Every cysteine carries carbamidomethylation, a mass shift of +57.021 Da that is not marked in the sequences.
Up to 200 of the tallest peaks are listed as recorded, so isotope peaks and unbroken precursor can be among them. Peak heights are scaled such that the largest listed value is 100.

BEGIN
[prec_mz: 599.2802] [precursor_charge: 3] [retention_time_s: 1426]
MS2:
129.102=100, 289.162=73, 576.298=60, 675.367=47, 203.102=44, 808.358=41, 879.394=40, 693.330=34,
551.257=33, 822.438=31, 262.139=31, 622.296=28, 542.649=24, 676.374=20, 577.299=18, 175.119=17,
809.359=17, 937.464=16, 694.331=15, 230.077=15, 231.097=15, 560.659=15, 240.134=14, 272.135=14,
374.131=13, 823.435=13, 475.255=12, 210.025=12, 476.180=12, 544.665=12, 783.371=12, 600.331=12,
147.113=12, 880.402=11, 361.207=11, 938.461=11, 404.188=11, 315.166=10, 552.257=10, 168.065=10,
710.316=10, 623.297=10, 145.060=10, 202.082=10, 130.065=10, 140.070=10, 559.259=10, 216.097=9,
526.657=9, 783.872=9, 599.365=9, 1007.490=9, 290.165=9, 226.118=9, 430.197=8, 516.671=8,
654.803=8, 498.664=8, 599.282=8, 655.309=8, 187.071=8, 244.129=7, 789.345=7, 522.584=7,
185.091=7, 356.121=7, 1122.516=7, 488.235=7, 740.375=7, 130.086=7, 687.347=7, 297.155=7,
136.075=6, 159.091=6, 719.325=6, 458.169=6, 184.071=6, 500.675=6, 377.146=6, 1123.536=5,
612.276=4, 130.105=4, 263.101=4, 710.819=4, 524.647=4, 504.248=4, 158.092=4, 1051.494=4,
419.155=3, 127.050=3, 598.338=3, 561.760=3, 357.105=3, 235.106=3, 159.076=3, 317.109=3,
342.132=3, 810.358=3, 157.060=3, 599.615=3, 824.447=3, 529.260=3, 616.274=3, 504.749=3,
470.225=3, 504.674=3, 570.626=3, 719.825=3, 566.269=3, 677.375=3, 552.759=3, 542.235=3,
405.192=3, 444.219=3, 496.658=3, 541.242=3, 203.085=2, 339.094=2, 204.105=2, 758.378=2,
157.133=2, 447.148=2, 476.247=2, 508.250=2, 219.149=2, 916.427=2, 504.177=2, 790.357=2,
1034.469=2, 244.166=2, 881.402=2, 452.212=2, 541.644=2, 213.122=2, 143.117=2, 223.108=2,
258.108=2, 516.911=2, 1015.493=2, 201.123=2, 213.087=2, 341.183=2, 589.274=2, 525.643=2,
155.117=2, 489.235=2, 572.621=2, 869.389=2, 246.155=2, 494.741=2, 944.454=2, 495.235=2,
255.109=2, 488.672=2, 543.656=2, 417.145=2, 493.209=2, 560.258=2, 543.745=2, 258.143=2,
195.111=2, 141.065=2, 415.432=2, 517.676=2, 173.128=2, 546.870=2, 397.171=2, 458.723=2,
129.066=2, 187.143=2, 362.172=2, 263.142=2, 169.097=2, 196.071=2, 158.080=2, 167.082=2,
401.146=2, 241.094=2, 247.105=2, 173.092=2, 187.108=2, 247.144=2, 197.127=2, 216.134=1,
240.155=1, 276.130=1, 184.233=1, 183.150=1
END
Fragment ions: y1 +R 175.119; y2 +N 289.162; y3 +D 404.188; y4 +F 551.257; y4^2 276.130; y5 +A 622.296; y6 +A 693.330; y7 +D 808.358; y8 +A 879.394; y9 +K 1007.490; y9^2 504.248; y10 +D 1122.516; y10^2 561.760; y11^2 +W 654.803; y12^2 +E 719.325; y13^2 +K 783.371; y13^3 522.584; b2 +TE 231.097; b4 +KE 488.235; b6 +WD 789.345; b8^2 +KA 494.741; y1-NH3 158.092; y2-NH3 272.135; y12-H2O^2 710.316; b2-H2O 213.087; b3-H2O 341.183; b4-H2O 470.225; b9-NH3^2 543.745; a2 203.102; precursor^3 599.282; int ADA 258.108; int DKA 315.166; int FDN 377.146; immonium W 159.091; a2 13C 204.105; y2 13C 290.165; y3 13C 405.192; b4 13C 489.235; y9^2 13C 504.749; y4 13C 552.257; precursor^3 13C 599.615; y5 13C 623.297; y11^2 13C 655.309; y6 13C 694.331; y12-H2O^2 13C 710.819; y12^2 13C 719.825; y13^2 13C 783.872; y7 13C 809.359; y7 13C2 810.358; y8 13C 880.402; y8 13C2 881.402
Putative peptide: TEKEWDKADAAFDNR
Confidence: very high, 99%
Other candidates: nothing close
Chemical formula: C77H114N22O28
Calculated monoisotopic mass: 1794.8173 Da
Mass error: +0.8 ppm
Intensity explained: 39%
Backbone bonds with an ion: 13 of 14
Precursor neutral mass: 1794.819 Da
Order not fixed by the main ion series: T1-E2

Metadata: The protein sample was treated with trypsin for digestion. Which fragmentation method? HCD.